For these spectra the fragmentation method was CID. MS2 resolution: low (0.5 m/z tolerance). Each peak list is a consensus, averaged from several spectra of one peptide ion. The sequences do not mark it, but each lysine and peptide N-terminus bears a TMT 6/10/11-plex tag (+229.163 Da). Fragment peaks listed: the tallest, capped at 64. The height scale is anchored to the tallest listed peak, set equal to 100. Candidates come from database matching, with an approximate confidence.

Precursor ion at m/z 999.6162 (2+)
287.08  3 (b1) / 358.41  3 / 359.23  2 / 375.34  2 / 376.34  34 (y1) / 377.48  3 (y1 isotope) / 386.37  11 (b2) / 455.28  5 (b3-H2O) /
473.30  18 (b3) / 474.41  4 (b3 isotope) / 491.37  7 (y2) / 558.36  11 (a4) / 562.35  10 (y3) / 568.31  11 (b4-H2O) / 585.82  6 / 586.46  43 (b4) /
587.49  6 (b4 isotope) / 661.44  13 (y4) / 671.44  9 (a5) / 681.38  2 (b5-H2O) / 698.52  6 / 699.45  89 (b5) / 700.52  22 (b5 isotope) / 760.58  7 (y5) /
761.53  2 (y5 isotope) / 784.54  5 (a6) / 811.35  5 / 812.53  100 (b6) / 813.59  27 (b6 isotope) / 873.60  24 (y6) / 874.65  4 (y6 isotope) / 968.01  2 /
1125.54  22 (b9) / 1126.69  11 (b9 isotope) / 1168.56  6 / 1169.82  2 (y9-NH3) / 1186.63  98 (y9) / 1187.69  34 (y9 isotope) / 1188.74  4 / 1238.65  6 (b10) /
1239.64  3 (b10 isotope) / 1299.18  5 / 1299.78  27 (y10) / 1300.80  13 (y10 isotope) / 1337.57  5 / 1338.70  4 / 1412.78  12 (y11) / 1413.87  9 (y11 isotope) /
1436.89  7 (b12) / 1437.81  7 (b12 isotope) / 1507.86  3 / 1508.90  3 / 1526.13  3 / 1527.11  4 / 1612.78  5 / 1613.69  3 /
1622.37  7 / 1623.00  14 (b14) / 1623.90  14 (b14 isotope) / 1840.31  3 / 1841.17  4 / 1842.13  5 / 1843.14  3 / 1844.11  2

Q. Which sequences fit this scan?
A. GVSLLLPTDIVVADK [0.99]

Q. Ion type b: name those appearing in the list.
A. b1, b2, b3, b4, b5, b6, b9, b10, b12 and b14.

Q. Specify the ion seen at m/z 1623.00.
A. The ion observed at m/z 1623.00 is b14. It represents the first 14 residues (GVSLLLPTDIVVAD), charge 1+.

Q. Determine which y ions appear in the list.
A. y1, y2, y3, y4, y5, y6, y9, y10 and y11.